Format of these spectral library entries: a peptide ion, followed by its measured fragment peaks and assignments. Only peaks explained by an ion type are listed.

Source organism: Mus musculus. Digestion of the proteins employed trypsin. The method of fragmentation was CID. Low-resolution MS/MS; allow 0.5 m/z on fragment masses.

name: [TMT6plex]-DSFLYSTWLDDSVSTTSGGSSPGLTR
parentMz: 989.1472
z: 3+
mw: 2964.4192
mass: 543.25 abundance: 100 ion: y5, mass: 544.30 abundance: 18 ion: y5 M+1, mass: 579.20 abundance: 6 ion: b3,
mass: 630.25 abundance: 53 ion: y6, mass: 631.37 abundance: 20 ion: y6 M+1, mass: 692.22 abundance: 11 ion: b4,
mass: 717.33 abundance: 13 ion: y7, mass: 774.34 abundance: 19 ion: y8, mass: 831.23 abundance: 33 ion: y9,
mass: 832.21 abundance: 14 ion: y9 M+1, mass: 855.33 abundance: 19 ion: b5, mass: 871.02 abundance: 53 ion: b13-H2O++,
mass: 880.11 abundance: 12 ion: b13++, mass: 918.34 abundance: 26 ion: y10, mass: 919.44 abundance: 10 ion: y10 M+1,
mass: 923.20 abundance: 16 ion: b14++, mass: 942.40 abundance: 6 ion: b6, mass: 1015.69 abundance: 57 ion: b16-H2O++,
mass: 1019.39 abundance: 9 ion: y11, mass: 1043.31 abundance: 7 ion: b7, mass: 1056.42 abundance: 13 ion: y21++,
mass: 1087.47 abundance: 10 ion: b18-H2O++, mass: 1116.08 abundance: 7 ion: b19-H2O++, mass: 1125.08 abundance: 17 ion: b19++,
mass: 1159.50 abundance: 6 ion: b20-H2O++, mass: 1168.99 abundance: 67 ion: b20++, mass: 1194.54 abundance: 21 ion: y23++,
mass: 1207.39 abundance: 13 ion: y13, mass: 1208.30 abundance: 12 ion: y13 M+1, mass: 1212.46 abundance: 25 ion: b21++ or b8-NH3,
mass: 1229.51 abundance: 13 ion: b8, mass: 1230.49 abundance: 7 ion: b8 M+1, mass: 1342.64 abundance: 8 ion: b9,
mass: 1343.62 abundance: 6 ion: b9 M+1, mass: 1346.13 abundance: 23 ion: b24++, mass: 1758.61 abundance: 13 ion: b13,
mass: 1759.65 abundance: 15 ion: b13 M+1
Probability: 99%

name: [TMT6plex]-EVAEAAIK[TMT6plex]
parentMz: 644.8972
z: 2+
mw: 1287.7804
mass: 359.13 abundance: 59 ion: b1, mass: 376.18 abundance: 97 ion: y1, mass: 430.19 abundance: 17 ion: a2,
mass: 458.16 abundance: 62 ion: b2, mass: 489.24 abundance: 51 ion: y2, mass: 529.20 abundance: 57 ion: b3,
mass: 560.20 abundance: 43 ion: y3, mass: 630.23 abundance: 21 ion: a4, mass: 631.15 abundance: 100 ion: y4,
mass: 635.87 abundance: 80 ion: precursor-H2O++, mass: 658.16 abundance: 78 ion: b4, mass: 701.27 abundance: 23 ion: a5,
mass: 729.23 abundance: 100 ion: b5, mass: 742.19 abundance: 10 ion: y5-H2O, mass: 760.32 abundance: 46 ion: y5,
mass: 800.12 abundance: 68 ion: b6, mass: 801.10 abundance: 10 ion: b6 M+1, mass: 831.28 abundance: 85 ion: y6,
mass: 913.27 abundance: 57 ion: b7, mass: 930.32 abundance: 57 ion: y7, mass: 931.33 abundance: 17 ion: y7 M+1
Probability: 99%

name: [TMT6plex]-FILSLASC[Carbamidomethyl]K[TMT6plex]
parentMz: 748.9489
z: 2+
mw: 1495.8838
mass: 349.27 abundance: 16 ion: a1, mass: 376.32 abundance: 30 ion: y1, mass: 377.21 abundance: 39 ion: b1,
mass: 462.36 abundance: 10 ion: a2, mass: 490.24 abundance: 62 ion: b2, mass: 536.18 abundance: 22 ion: y2,
mass: 603.29 abundance: 70 ion: b3, mass: 623.23 abundance: 45 ion: y3, mass: 690.31 abundance: 42 ion: b4,
mass: 694.32 abundance: 79 ion: y4, mass: 739.84 abundance: 100 ion: precursor-H2O++, mass: 785.41 abundance: 29 ion: b5-H2O,
mass: 803.31 abundance: 39 ion: b5, mass: 807.30 abundance: 33 ion: y5, mass: 874.57 abundance: 57 ion: b6,
mass: 894.51 abundance: 92 ion: y6, mass: 961.40 abundance: 23 ion: b7, mass: 1007.41 abundance: 68 ion: y7,
mass: 1103.58 abundance: 11 ion: b8-H2O or y8-NH3, mass: 1120.46 abundance: 43 ion: y8
Probability: 99%

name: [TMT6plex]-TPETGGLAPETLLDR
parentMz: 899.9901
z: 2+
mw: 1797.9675
mass: 303.15 abundance: 8 ion: a1, mass: 331.20 abundance: 25 ion: b1, mass: 557.05 abundance: 13 ion: b3,
mass: 557.92 abundance: 5 ion: b3 M+1, mass: 617.17 abundance: 22 ion: y5, mass: 618.13 abundance: 4 ion: y5 M+1,
mass: 658.15 abundance: 10 ion: b4, mass: 715.23 abundance: 4 ion: b5, mass: 734.81 abundance: 16 ion: y14++,
mass: 772.06 abundance: 4 ion: b6, mass: 826.10 abundance: 6 ion: y7-NH3, mass: 843.20 abundance: 28 ion: y7,
mass: 844.25 abundance: 4 ion: y7 M+1, mass: 857.24 abundance: 5 ion: a7, mass: 885.16 abundance: 19 ion: b7,
mass: 890.87 abundance: 88 ion: precursor-H2O++, mass: 914.16 abundance: 17 ion: y8, mass: 956.26 abundance: 44 ion: b8,
mass: 957.30 abundance: 7 ion: b8 M+1, mass: 1027.32 abundance: 3 ion: y9, mass: 1084.35 abundance: 7 ion: y10,
mass: 1141.31 abundance: 15 ion: y11, mass: 1142.31 abundance: 5 ion: y11 M+1, mass: 1182.38 abundance: 17 ion: b10,
mass: 1183.42 abundance: 4 ion: b10 M+1, mass: 1242.41 abundance: 27 ion: y12, mass: 1243.34 abundance: 7 ion: y12 M+1,
mass: 1283.33 abundance: 3 ion: b11, mass: 1468.47 abundance: 100 ion: y14, mass: 1469.51 abundance: 37 ion: y14 M+1,
mass: 1606.47 abundance: 6 ion: b14-H2O, mass: 1624.50 abundance: 37 ion: b14, mass: 1625.67 abundance: 18 ion: b14 M+1
Probability: 99%

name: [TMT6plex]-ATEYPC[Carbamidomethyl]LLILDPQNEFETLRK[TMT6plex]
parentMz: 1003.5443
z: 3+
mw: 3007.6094
mass: 531.31 abundance: 4 ion: b3, mass: 694.27 abundance: 6 ion: b4, mass: 695.22 abundance: 2 ion: b4 M+1,
mass: 746.16 abundance: 100 ion: y10++, mass: 803.71 abundance: 2 ion: y11++, mass: 860.46 abundance: 4 ion: y12++,
mass: 916.80 abundance: 2 ion: y13++, mass: 973.29 abundance: 3 ion: y14++, mass: 1064.47 abundance: 2 ion: b7,
mass: 1065.47 abundance: 1 ion: b7 M+1, mass: 1158.49 abundance: 9 ion: y17++, mass: 1177.58 abundance: 3 ion: b8,
mass: 1178.52 abundance: 2 ion: b8 M+1, mass: 1240.09 abundance: 4 ion: y18++, mass: 1290.69 abundance: 3 ion: b9,
mass: 1403.80 abundance: 2 ion: b10, mass: 1490.76 abundance: 5 ion: y10, mass: 1491.74 abundance: 5 ion: y10 M+1,
mass: 1518.75 abundance: 20 ion: b11, mass: 1519.72 abundance: 15 ion: b11 M+1, mass: 1605.77 abundance: 2 ion: y11,
mass: 1606.82 abundance: 1 ion: y11 M+1, mass: 1718.84 abundance: 1 ion: y12
Probability: 99%

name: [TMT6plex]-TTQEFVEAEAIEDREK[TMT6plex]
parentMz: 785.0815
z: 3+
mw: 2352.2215
mass: 331.35 abundance: 100 ion: b1 or y3++, mass: 376.23 abundance: 26 ion: y1, mass: 388.71 abundance: 21 ion: y4++,
mass: 468.50 abundance: 22 ion: b6++, mass: 505.25 abundance: 19 ion: y2, mass: 545.52 abundance: 77 ion: y7++,
mass: 560.26 abundance: 10 ion: b3, mass: 645.54 abundance: 64 ion: y9++, mass: 661.28 abundance: 11 ion: y3,
mass: 689.27 abundance: 36 ion: b4, mass: 690.31 abundance: 11 ion: b4 M+1, mass: 710.18 abundance: 13 ion: y10++,
mass: 776.65 abundance: 39 ion: y4, mass: 779.26 abundance: 90 ion: precursor-H2O+++, mass: 833.40 abundance: 32 ion: y12++,
mass: 836.39 abundance: 39 ion: b5, mass: 837.41 abundance: 11 ion: b5 M+1, mass: 897.33 abundance: 13 ion: y13++,
mass: 924.93 abundance: 12 ion: b14++, mass: 935.35 abundance: 22 ion: b6, mass: 936.27 abundance: 9 ion: b6 M+1,
mass: 961.37 abundance: 10 ion: y14++, mass: 989.76 abundance: 39 ion: b15++, mass: 1012.32 abundance: 54 ion: y15++,
mass: 1064.47 abundance: 28 ion: b7, mass: 1065.58 abundance: 12 ion: b7 M+1, mass: 1089.86 abundance: 36 ion: y7,
mass: 1090.90 abundance: 18 ion: y7 M+1, mass: 1264.46 abundance: 19 ion: b9, mass: 1265.60 abundance: 18 ion: b9 M+1,
mass: 1692.69 abundance: 21 ion: b13
Probability: 99%